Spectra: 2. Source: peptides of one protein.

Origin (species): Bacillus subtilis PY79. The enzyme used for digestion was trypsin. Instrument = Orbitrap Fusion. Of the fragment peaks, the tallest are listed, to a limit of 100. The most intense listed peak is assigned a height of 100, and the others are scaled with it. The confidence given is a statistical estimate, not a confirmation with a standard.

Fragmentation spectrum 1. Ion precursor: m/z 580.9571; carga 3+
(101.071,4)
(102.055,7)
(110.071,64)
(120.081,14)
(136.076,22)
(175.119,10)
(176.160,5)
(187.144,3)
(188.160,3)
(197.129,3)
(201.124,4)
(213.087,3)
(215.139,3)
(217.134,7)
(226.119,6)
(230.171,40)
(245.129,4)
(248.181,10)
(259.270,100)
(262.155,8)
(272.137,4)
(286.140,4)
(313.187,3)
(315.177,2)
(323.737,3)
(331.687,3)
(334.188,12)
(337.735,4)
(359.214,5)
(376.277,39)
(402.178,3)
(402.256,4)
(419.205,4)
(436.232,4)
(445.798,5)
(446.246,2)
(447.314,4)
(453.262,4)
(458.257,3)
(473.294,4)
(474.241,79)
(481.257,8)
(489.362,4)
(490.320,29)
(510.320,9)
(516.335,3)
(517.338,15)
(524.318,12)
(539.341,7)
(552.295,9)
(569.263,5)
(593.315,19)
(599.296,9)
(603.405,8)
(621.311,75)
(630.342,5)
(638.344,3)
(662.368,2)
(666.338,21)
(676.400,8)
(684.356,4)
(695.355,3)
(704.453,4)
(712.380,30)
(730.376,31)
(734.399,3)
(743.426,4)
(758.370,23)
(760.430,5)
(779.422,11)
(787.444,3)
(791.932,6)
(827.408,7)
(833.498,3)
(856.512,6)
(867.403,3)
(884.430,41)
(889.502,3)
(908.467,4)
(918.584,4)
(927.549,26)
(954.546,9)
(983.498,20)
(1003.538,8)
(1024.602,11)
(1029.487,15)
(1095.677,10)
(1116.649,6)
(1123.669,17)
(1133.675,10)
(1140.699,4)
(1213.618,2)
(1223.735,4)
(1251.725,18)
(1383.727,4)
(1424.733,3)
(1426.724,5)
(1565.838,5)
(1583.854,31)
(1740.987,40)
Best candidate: [+229.1629]-EDFHVGN[+0.9840]LYFNR
Match confidence: 99%
What each peak is: 102.055 Imm-E, 110.071 Imm-H, 120.081 Imm-F, 136.076 Imm-Y, 175.119 y1, 230.171 whole tag, 272.137 y2-NH3, 286.140 int. GN[+0.9840]L, 359.214 b1, 419.205 y3-NH3, 436.232 y3, 446.246 a2, 474.241 b2, 593.315 a3, 599.296 y4, 621.311 b3, 695.355 y5-NH3, 712.380 y5, 730.376 a4, 758.370 b4, 827.408 y6, 867.403 y7-NH3, 884.430 y7, 983.498 y8, 1029.487 b7

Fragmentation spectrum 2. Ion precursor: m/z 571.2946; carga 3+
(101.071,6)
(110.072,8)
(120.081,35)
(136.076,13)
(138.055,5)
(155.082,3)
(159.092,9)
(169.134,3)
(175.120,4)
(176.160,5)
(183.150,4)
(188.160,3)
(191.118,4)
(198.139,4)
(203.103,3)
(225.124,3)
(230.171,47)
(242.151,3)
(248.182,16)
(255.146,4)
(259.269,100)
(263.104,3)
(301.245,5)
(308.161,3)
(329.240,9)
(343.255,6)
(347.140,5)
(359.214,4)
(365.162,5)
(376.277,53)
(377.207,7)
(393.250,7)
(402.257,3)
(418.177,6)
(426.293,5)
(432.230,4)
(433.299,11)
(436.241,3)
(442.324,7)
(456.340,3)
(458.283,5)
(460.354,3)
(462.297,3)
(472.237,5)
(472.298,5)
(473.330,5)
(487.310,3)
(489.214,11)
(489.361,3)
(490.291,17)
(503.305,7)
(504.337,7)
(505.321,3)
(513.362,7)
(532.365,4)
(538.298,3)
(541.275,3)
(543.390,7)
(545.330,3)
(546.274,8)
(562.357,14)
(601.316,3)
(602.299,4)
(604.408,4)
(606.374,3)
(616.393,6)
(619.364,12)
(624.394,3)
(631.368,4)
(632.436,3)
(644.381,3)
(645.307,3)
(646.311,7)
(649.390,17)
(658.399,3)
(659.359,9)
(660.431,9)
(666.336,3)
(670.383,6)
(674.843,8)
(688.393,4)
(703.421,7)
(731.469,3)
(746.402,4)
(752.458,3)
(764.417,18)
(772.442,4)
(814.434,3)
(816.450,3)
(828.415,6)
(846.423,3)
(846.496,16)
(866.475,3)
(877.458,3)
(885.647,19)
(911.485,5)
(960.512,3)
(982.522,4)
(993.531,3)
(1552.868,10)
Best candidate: AM[+15.9949]QAALQAFDSWK[+229.1629]
Match confidence: 99%
What each peak is: 101.071 Imm-Q, 120.081 Imm-F, 155.082 b2-CH4SO, 159.092 Imm-W, 230.171 whole tag, 347.140 b3, 376.277 y1, 418.177 b4, 489.214 b5, 538.298 b6-CH4SO, 545.330 y2-NH3, 562.357 y2, 602.299 b6, 649.390 y3, 746.402 y4-H2O, 764.417 y4, 911.485 y5, 982.522 y6

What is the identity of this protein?
1-pyrroline-5-carboxylate dehydrogenase (rocA, P39634).

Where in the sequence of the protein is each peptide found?
AMQAALQAFDSWK (78-90), EDFHVGNLYFNR (461-472).

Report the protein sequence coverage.
25/515 residues (5%).